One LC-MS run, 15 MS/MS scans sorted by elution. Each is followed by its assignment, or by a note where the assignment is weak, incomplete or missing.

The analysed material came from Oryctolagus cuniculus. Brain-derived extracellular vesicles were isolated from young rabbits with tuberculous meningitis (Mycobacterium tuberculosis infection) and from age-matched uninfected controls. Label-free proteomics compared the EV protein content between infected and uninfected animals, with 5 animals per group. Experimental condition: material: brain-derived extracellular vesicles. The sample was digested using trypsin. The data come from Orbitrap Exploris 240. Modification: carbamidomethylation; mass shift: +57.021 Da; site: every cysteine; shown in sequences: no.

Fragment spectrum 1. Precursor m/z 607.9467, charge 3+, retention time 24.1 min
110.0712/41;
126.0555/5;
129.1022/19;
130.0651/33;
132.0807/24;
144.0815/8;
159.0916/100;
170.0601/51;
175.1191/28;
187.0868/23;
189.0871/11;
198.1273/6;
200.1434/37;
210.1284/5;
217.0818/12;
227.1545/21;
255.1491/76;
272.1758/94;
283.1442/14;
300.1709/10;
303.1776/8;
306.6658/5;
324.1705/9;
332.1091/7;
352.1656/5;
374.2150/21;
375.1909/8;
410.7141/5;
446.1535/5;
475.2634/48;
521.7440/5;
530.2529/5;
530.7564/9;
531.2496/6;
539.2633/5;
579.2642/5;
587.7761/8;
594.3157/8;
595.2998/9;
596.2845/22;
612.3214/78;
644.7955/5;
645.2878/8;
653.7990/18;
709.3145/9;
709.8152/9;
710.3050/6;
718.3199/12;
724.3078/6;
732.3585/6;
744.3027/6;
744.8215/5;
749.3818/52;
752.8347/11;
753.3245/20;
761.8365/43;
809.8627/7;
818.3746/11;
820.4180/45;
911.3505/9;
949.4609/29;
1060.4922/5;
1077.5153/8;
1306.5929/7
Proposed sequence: WLSEDNQEAHHTAQR
Estimated confidence: 0.99
Explained peaks:
175.1191	y1
303.1776	y2
374.2150	y3
475.2634	y4
612.3214	y5
306.6658	y5^2+
749.3818	y6
375.1909	y6^2+
820.4180	y7
410.7141	y7^2+
949.4609	y8
1077.5153	y9
539.2633	y9^2+
596.2845	y10^2+
1306.5929	y11
653.7990	y11^2+
718.3199	y12^2+
761.8365	y13^2+
818.3746	y14^2+
300.1709	b2
594.3157	y5-18
595.2998	y5-17
732.3585	y6-17
1060.4922	y9-17
530.2529	y9-18^2+
587.7761	y10-17^2+
644.7955	y11-18^2+
645.2878	y11-17^2+
709.3145	y12-18^2+
752.8347	y13-18^2+
753.3245	y13-17^2+
809.8627	y14-17^2+
272.1758	a2
189.0871	int. SE-28
217.0818	int. SE
332.1091	int. SED
446.1535	int. SEDN
110.0712	H immonium
159.0916	W immonium
709.8152	y12-18^2+ isotope

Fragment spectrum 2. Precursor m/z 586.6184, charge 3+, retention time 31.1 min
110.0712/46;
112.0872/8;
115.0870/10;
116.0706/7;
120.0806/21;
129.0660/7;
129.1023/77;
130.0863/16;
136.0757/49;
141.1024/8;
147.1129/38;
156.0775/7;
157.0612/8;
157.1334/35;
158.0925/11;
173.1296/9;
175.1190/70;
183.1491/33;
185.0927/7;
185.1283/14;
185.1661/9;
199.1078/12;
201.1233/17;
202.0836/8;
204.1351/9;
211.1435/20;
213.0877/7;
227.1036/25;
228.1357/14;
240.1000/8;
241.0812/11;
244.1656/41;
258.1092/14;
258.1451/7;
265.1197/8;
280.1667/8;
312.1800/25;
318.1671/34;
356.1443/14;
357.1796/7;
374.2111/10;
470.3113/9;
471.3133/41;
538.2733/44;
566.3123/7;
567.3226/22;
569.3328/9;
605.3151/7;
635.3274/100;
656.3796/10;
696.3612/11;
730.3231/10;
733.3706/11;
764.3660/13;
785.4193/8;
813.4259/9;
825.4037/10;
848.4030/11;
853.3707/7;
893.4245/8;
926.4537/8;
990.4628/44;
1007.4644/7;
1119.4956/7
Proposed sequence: GGSPIVQEPEEPPEHR
Estimated confidence: 0.99
Explained peaks:
175.1190	y1
312.1800	y2
538.2733	y4
635.3274	y5
318.1671	y5^2+
764.3660	y6
893.4245	y7
990.4628	y8
1119.4956	y9
202.0836	b3
158.0925	y1-17
848.4030	b9-17
356.1443	int. EPE
357.1796	int. VQE
110.0712	H immonium
112.0872	R-17 immonium

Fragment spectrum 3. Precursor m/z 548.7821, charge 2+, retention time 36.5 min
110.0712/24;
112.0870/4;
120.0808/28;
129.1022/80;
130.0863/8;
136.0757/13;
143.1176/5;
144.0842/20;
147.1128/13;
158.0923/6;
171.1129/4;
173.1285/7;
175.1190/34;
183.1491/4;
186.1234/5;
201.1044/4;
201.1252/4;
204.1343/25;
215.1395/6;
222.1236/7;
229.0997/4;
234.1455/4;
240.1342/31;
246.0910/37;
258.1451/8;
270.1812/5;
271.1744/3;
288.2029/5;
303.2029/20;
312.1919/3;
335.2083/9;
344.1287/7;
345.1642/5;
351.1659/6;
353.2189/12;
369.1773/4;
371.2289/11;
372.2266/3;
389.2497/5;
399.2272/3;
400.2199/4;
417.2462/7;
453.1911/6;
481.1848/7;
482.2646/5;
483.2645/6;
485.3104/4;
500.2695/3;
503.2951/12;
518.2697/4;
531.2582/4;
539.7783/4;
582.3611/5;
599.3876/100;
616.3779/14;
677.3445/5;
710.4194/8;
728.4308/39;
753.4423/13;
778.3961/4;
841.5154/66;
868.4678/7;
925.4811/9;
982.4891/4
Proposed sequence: MPDLHLSQR
Estimated confidence: 0.75
Runners-up: MPDHLLSQR 0.15
Two adjacent residues could be the other way round.
Explained peaks under the best match:
175.1190	y1
503.2951	y4
753.4423	y6
868.4678	y7
483.2645	y8^2+
229.0997	b2
344.1287	b3
158.0923	y1-17
201.1044	a2
539.7783	p-18^2+
110.0712	H immonium
112.0870	R-17 immonium

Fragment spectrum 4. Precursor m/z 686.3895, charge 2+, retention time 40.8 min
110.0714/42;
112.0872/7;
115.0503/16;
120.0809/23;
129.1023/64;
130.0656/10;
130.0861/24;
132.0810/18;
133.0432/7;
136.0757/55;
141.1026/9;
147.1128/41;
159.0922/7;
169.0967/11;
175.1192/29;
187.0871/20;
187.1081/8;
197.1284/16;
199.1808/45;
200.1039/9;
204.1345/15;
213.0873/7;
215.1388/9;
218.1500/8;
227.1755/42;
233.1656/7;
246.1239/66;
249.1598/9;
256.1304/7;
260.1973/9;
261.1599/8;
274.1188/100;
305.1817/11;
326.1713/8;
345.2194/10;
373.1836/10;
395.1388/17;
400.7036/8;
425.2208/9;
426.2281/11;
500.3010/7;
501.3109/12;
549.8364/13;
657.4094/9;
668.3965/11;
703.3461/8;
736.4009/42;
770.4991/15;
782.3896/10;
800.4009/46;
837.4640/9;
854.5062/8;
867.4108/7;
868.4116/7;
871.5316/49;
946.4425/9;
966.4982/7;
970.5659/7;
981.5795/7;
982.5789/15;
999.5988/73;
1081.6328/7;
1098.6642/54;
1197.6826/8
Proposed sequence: SWVQTLRPVSAK
Estimated confidence: 0.99
Explained peaks:
147.1128	y1
218.1500	y2
305.1817	y3
657.4094	y6
871.5316	y8
999.5988	y9
500.3010	y9^2+
1098.6642	y10
549.8364	y10^2+
274.1188	b2
373.1836	b3
129.1023	y1-18
130.0861	y1-17
854.5062	y8-17
981.5795	y9-18
982.5789	y9-17
1081.6328	y10-17
246.1239	a2
169.0967	int. VS-18
187.1081	int. VS
197.1284	int. PV
215.1388	int. TL
112.0872	R-17 immonium
159.0922	W immonium

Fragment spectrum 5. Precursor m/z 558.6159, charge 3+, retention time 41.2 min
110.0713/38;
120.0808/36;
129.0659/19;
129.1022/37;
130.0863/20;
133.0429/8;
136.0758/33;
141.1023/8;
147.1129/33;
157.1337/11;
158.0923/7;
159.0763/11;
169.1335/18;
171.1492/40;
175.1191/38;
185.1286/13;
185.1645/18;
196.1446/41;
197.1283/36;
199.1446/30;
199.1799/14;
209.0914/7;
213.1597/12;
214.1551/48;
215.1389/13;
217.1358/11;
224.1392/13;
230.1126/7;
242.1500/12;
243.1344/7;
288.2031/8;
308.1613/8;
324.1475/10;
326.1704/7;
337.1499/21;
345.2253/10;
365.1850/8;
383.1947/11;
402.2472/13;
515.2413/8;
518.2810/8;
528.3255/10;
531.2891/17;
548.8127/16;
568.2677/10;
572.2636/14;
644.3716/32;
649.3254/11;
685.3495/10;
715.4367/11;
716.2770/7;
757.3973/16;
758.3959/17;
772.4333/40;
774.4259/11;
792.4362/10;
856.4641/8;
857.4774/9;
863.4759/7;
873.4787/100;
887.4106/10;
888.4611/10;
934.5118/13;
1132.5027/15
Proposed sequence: VVVLMGSTSDLGHCAK
Estimated confidence: 0.90
Explained peaks:
147.1129	y1
515.2413	y4
572.2636	y5
685.3495	y6
887.4106	y8
1132.5027	y11
199.1446	b2
129.1022	y1-18
130.0863	y1-17
856.4641	b9-18
171.1492	a2
110.0713	H immonium
133.0429	C(cam) immonium
Probably co-isolated: QITGALENIR/2 at m/z 557.81, with y1 175.1191, b2 242.1500, y2 288.2031, y3 402.2472, y4 531.2891, y5 644.3716, y7 772.4333, y8 873.4787

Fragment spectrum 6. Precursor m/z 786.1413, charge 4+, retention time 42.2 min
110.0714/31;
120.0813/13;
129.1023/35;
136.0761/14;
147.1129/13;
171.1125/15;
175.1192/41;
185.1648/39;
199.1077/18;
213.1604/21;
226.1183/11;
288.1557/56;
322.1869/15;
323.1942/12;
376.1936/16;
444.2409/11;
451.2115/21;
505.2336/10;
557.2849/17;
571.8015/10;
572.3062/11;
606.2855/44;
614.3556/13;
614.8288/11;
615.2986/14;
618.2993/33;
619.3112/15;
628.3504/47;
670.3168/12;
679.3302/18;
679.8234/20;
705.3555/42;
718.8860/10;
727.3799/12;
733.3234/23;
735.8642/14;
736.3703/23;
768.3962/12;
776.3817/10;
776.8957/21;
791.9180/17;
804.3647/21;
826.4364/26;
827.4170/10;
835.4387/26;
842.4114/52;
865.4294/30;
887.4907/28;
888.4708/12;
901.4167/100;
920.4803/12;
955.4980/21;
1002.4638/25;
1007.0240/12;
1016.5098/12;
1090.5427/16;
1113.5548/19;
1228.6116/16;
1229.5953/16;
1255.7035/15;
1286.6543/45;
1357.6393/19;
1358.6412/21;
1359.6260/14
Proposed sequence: KRPPAAEHPTGLPTESLGDGQTPADAAWDR
Estimated confidence: 0.90
Explained peaks:
175.1192	y1
618.2993	y5
733.3234	y6
804.3647	y7
901.4167	y8
451.2115	y8^2+
1002.4638	y9
887.4907	b8
444.2409	b8^2+
571.8015	b11^2+
1255.7035	b12
628.3504	b12^2+
791.9180	b15^2+
835.4387	b16^2+
557.2849	b16^3+
920.4803	b18^2+
718.8860	b14-17^2+
826.4364	b16-18^2+
110.0714	H immonium
572.3062	b11^2+ isotope

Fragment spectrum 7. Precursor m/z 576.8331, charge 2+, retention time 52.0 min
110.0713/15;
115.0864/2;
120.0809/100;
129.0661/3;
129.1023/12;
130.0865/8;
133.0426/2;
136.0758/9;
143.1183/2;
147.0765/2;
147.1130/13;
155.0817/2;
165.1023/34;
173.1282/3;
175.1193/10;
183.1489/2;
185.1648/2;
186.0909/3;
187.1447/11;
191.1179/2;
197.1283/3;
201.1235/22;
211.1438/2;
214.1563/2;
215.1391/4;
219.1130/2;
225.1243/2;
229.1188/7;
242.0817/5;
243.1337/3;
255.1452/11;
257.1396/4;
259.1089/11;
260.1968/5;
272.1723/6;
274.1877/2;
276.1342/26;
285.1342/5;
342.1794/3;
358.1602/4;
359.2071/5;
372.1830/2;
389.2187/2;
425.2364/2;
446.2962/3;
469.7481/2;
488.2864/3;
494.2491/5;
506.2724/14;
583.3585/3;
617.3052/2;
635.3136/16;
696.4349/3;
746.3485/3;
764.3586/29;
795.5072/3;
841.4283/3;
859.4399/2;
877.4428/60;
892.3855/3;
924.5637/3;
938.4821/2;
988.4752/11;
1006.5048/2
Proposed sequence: DLEVLHSVLK
Estimated confidence: 0.99
Explained peaks:
147.1130	y1
260.1968	y2
446.2962	y4
583.3585	y5
696.4349	y6
795.5072	y7
924.5637	y8
229.1188	b2
358.1602	b3
129.1023	y1-18
130.0865	y1-17
201.1235	a2
110.0713	H immonium
Probably co-isolated: FQLEEFSPR/2 at m/z 576.79, with y1 175.1193, y2 272.1723, b2 276.1342, b3 389.2187, y4 506.2724, y5 635.3136, y6 764.3586, y7 877.4428

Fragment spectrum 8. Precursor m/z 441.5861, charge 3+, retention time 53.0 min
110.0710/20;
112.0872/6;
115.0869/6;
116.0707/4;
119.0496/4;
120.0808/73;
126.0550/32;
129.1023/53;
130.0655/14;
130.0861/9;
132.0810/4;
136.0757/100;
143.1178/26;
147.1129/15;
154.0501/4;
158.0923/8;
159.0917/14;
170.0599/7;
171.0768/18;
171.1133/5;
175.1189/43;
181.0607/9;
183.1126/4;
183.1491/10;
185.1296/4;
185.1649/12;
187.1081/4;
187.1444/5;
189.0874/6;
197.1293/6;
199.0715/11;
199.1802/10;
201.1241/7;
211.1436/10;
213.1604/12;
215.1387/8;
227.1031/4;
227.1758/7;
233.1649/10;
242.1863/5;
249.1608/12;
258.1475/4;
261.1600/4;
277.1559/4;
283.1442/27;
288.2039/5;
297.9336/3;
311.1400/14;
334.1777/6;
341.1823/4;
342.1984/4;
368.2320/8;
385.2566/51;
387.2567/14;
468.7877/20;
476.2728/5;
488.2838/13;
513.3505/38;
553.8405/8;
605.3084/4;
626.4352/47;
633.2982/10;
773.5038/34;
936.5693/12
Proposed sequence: ESGLYFLKPLR
Estimated confidence: 0.99
Explained peaks:
175.1189	y1
288.2039	y2
385.2566	y3
513.3505	y4
626.4352	y5
773.5038	y6
387.2567	y6^2+
936.5693	y7
468.7877	y7^2+
553.8405	y9^2+
158.0923	y1-17
368.2320	y3-17
199.0715	b2-18
189.0874	a2
143.1178	int. GL-28
171.1133	int. GL
183.1491	int. PL-28
211.1436	int. PL
233.1649	int. FL-28
242.1863	int. LK
249.1608	int. LY-28
258.1475	int. SGL
261.1600	int. FL
277.1559	int. LY
283.1442	int. YF-28
311.1400	int. YF
334.1777	int. GLY
112.0872	R-17 immonium
120.0808	F immonium
136.0757	Y immonium

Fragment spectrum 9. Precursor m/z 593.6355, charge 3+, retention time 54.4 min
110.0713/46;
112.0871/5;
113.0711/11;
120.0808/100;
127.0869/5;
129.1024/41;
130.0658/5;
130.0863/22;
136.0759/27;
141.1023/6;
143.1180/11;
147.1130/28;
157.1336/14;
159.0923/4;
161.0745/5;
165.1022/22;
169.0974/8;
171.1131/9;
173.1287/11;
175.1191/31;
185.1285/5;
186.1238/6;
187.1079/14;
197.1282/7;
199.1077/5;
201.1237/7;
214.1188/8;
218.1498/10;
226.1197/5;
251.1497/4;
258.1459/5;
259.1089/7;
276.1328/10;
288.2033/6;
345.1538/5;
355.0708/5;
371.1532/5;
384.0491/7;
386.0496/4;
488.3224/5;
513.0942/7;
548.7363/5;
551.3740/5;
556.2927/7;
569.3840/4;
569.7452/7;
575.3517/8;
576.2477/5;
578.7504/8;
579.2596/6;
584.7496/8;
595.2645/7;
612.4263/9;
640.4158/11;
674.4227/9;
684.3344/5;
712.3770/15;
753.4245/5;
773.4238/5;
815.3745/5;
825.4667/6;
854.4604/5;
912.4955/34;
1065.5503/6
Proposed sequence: FQNVADLHLCLYSAK
Estimated confidence: 0.90
Explained peaks:
147.1130	y1
218.1498	y2
854.4604	y7
276.1328	b2
129.1024	y1-18
130.0863	y1-17
201.1237	y2-17
259.1089	b2-17
110.0713	H immonium
120.0808	F immonium
136.0759	Y immonium

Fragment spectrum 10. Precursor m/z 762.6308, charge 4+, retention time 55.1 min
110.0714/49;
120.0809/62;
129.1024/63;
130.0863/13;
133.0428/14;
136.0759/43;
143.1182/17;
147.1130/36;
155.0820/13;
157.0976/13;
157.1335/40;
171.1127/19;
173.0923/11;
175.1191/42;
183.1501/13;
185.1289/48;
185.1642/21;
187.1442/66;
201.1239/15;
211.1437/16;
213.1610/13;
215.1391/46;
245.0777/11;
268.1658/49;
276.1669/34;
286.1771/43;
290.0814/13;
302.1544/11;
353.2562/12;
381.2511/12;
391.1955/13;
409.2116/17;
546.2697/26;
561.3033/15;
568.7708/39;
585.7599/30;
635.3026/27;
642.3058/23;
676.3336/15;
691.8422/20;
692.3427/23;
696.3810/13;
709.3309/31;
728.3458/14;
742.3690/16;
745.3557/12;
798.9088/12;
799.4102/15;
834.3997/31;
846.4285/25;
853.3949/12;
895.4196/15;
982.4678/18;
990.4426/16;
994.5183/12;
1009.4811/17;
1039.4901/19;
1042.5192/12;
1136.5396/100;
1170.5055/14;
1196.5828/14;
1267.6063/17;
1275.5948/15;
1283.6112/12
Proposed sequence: LATLVSTEEGRPHFELMPGSSVYHFDK
Estimated confidence: 0.90
Explained peaks:
147.1130	y1
409.2116	y3
546.2697	y4
709.3309	y5
982.4678	y8
1039.4901	y9
1136.5396	y10
568.7708	y10^2+
1275.5948	y22^2+
185.1289	b2
286.1771	b3
129.1024	y1-18
130.0863	y1-17
391.1955	y3-18
268.1658	b3-18
381.2511	b4-18
157.1335	a2
155.0820	int. PG
173.0923	int. AT
185.1642	int. LV-28
187.1442	int. TL-28
213.1610	int. LV
215.1391	int. TL
110.0714	H immonium
120.0809	F immonium
136.0759	Y immonium

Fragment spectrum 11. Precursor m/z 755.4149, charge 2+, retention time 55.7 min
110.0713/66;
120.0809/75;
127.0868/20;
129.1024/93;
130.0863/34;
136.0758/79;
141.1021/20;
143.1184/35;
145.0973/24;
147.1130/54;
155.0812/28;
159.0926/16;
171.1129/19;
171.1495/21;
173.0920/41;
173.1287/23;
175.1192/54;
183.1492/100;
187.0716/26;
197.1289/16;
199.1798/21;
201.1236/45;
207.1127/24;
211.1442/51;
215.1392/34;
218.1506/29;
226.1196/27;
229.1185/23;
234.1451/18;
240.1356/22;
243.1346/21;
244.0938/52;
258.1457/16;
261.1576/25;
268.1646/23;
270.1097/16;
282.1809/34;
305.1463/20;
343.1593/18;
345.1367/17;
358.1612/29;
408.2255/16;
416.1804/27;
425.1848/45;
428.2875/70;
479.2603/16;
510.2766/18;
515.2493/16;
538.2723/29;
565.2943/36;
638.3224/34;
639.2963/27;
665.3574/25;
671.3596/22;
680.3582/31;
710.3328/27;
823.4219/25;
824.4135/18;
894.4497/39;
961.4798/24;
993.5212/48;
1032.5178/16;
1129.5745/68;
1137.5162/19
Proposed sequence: GIPLPADTVEELQK
Estimated confidence: 0.99
Explained peaks:
147.1130	y1
961.4798	y8
1032.5178	y9
1129.5745	y10
565.2943	y10^2+
171.1129	b2
268.1646	b3
993.5212	b10
129.1024	y1-18
130.0863	y1-17
258.1457	y2-17
143.1184	a2

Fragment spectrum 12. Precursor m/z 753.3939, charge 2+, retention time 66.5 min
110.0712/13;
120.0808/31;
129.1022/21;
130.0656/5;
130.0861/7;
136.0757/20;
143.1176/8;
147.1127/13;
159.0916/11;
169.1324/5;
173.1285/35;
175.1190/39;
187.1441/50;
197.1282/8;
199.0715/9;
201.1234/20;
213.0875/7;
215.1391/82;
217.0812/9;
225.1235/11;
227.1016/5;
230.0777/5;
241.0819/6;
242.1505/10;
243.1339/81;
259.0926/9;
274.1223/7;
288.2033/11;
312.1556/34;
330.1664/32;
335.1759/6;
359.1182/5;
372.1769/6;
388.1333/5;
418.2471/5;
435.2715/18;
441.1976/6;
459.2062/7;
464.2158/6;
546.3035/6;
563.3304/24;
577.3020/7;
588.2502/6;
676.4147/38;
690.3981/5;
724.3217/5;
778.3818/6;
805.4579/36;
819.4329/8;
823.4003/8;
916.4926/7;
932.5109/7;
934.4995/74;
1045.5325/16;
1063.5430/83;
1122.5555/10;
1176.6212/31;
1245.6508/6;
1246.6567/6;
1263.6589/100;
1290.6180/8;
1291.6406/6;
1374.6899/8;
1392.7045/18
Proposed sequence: IESLEEEIQFLR
Estimated confidence: 0.99
Explained peaks:
175.1190	y1
288.2033	y2
435.2715	y3
563.3304	y4
676.4147	y5
805.4579	y6
934.4995	y7
1063.5430	y8
1176.6212	y9
1263.6589	y10
1392.7045	y11
243.1339	b2
330.1664	b3
418.2471	y3-17
546.3035	y4-17
916.4926	y7-18
1045.5325	y8-18
1245.6508	y10-18
1374.6899	y11-18
225.1235	b2-18
312.1556	b3-18
215.1391	a2
173.1285	int. SL-28
199.0715	int. ES-18
201.1234	int. SL
217.0812	int. ES
241.0819	int. EE-18
242.1505	int. IQ
259.0926	int. EE
372.1769	int. LEE
388.1333	int. EEE
459.2062	int. ESLE
120.0808	F immonium
1246.6567	y10-18 isotope
Probably co-isolated: TLNDELEIIEGMK/2 at m/z 752.88, with y1 147.1127, y3 335.1759, y4 464.2158, y5 577.3020, y7 819.4329, y8 932.5109, y11 1290.6180

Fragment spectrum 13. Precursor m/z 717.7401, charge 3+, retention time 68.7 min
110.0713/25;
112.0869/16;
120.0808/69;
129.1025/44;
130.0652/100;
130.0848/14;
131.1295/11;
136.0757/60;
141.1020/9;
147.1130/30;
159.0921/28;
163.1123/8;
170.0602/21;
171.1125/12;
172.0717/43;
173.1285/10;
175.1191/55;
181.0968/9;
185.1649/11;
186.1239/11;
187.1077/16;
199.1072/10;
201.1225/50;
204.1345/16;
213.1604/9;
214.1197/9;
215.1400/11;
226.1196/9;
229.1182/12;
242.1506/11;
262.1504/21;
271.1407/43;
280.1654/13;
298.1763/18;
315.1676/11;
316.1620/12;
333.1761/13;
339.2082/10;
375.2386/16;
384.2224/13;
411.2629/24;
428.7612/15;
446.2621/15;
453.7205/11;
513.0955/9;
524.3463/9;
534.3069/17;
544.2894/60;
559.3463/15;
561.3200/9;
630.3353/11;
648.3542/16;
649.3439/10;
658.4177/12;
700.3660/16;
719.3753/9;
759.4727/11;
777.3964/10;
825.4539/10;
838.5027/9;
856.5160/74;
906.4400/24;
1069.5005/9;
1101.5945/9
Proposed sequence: GNVILQNVETNIPTVLIEGK
Estimated confidence: 0.99
Explained peaks:
147.1130	y1
204.1345	y2
333.1761	y3
446.2621	y4
559.3463	y5
658.4177	y6
856.5160	y8
428.7612	y8^2+
172.0717	b2
271.1407	b3
384.2224	b4
129.1025	y1-18
130.0848	y1-17
186.1239	y2-18
187.1077	y2-17
315.1676	y3-18
838.5027	y8-18
280.1654	int. PTV-18
298.1763	int. PTV
411.2629	int. IPTV
524.3463	int. PTVLI

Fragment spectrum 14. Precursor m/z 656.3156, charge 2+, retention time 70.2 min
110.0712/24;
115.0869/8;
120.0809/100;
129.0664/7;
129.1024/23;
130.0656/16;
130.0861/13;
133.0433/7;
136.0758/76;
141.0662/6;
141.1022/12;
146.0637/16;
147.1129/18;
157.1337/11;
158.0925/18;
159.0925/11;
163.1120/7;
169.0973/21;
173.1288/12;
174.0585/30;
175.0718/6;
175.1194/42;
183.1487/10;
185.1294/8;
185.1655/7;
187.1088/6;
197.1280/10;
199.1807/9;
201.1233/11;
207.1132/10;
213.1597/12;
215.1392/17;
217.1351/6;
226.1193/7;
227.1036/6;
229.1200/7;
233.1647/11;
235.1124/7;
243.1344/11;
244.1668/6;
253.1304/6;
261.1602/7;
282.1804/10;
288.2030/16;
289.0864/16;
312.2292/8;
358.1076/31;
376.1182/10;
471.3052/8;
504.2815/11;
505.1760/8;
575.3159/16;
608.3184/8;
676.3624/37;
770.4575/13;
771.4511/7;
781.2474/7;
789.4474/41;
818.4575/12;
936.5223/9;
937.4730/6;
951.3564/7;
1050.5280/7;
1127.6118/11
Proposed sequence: [Acetyl]-MDSFLTASEIR
Estimated confidence: 0.99
Explained peaks:
175.1194	y1
288.2030	y2
504.2815	y4
575.3159	y5
676.3624	y6
789.4474	y7
936.5223	y8
174.0585	b1
289.0864	b2
376.1182	b3
158.0925	y1-17
358.1076	b3-18
505.1760	b4-18
146.0637	a1
197.1280	int. LT-18
215.1392	int. LT
233.1647	int. FL-28
243.1344	int. EI
261.1602	int. FL
120.0809	F immonium

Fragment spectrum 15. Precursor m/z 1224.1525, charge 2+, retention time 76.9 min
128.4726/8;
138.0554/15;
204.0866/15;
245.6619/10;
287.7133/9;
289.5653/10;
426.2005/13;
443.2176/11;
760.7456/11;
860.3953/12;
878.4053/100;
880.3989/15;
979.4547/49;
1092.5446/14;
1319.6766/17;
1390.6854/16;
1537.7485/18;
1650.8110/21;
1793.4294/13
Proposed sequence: IQGSGILQLFANLLTPQSSCTAK
Estimated confidence: 0.90
Explained peaks:
878.4053	y8
979.4547	y9
1092.5446	y10
1319.6766	y12
1390.6854	y13
1537.7485	y14
443.2176	b5
860.3953	y8-18
426.2005	b5-17